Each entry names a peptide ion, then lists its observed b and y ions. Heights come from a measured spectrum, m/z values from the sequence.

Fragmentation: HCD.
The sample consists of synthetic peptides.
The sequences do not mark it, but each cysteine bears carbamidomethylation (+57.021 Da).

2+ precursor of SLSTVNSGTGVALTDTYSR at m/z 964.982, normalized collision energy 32
175.119 13 y1+
201.123 39 b2+
262.151 10 y2+
288.155 8 b3+
389.203 4 b4+
425.214 8 y3+
488.271 3 b5+
526.262 37 y4+
641.289 20 y5+
742.337 37 y6+
855.421 34 y7+
926.458 76 y8+
1025.526 14 y9+
1082.548 52 y10+
1183.595 30 y11+
1240.617 55 y12+
1327.649 50 y13+
1441.692 100 y14+
1540.760 16 y15+
1641.808 4 y16+

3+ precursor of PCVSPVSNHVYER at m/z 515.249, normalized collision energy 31
175.119 17 y1+
258.091 59 b2+
304.162 5 y2+
352.180 21 y5++
357.159 15 b3+
409.201 6 y6++
444.191 22 b4+
452.717 14 y7++
467.225 43 y3+
489.727 19 b9++
502.251 6 y8++
539.261 6 b10++
541.244 5 b5+
550.778 100 y9++
566.293 46 y4+
594.294 86 y10++
640.312 8 b6+
643.828 47 y11++
703.352 16 y5+
723.843 43 y12++
727.344 5 b7+
817.395 11 y6+
841.387 7 b8+
904.427 27 y7+
1003.496 5 y8+
1100.548 19 y9+
1187.580 12 y10+

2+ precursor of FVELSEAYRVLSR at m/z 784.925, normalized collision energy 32
175.119 71 y1+
247.144 72 b2+
262.151 19 y2+
375.235 10 y3+
376.187 67 b3+
432.756 43 y7++
474.303 16 y4+
489.271 10 b4+
497.277 5 y8++
540.793 8 y9++
576.303 5 b5+
597.336 100 y10++
661.857 22 y11++
711.391 16 y12++
864.505 8 y7+
993.548 4 y8+
1080.580 11 y9+
1095.547 11 b9+
1193.664 4 y10+
1194.615 8 b10+
1307.699 8 b11+
1322.706 9 y11+
1394.731 23 b12+

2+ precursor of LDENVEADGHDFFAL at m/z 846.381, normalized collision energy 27
132.102 26 y1+
203.139 63 y2+
229.118 74 b2+
350.207 15 y3+
358.161 35 b3+
472.204 59 b4+
571.272 60 b5+
598.247 14 b11++
671.781 20 b12++
700.315 12 b6+
732.326 2 y13++
745.315 18 b13++
749.362 7 y6+
771.352 6 b7+
780.834 13 b14++
806.383 21 y7+
886.379 5 b8+
921.410 27 y8+
992.447 51 y9+
1080.459 4 b10+
1121.490 100 y10+
1195.486 12 b11+
1220.558 26 y11+
1334.601 20 y12+
1342.555 39 b12+
1463.644 7 y13+
1489.623 31 b13+
1560.660 10 b14+
1578.671 8 y14+

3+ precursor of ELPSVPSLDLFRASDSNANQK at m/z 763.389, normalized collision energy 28
147.113 1 y1+
243.134 8 b2+
275.171 1 y2+
340.187 1 b3+
389.214 1 y3+
427.219 1 b4+
460.251 1 y4+
526.287 2 b5+
545.765 1 y10++
574.294 1 y5+
619.300 1 y11++
661.326 5 y6+
675.842 3 y12++
733.355 1 y13++
776.353 1 y7+
789.897 1 y14++
833.413 3 y15++
863.385 1 y8+
881.940 100 y16++
931.474 6 y17++
934.422 1 y9+
950.476 1 b18++
974.990 8 y18++
1023.516 23 y19++
1090.524 1 y10+
1237.592 1 y11+
1350.676 1 y12+
1465.703 1 y13+

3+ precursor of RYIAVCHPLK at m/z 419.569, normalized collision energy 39
147.113 100 y1+
260.197 29 y2+
320.172 39 b2+
357.250 60 y3+
433.256 62 b3+
504.293 83 b4+
603.361 34 b5+
654.339 17 y5+
763.392 29 b6+

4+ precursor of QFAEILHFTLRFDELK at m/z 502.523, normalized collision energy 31
147.113 40 y1+
260.197 52 y2+
276.134 4 b2+
389.239 4 y3+
435.903 41 y10+++
460.764 2 y7++
473.598 24 y11+++
504.266 2 y4+
511.287 47 y8++
511.293 47 y12+++
544.282 2 b9++
554.307 14 y13+++
577.986 68 y14+++
584.822 60 y9++
620.993 3 b15+++
627.009 3 y15+++
653.351 100 y10++
702.382 3 b6+
709.893 51 y11++
766.435 29 y12++
830.956 11 y13++
1021.568 8 y8+
1168.636 10 y9+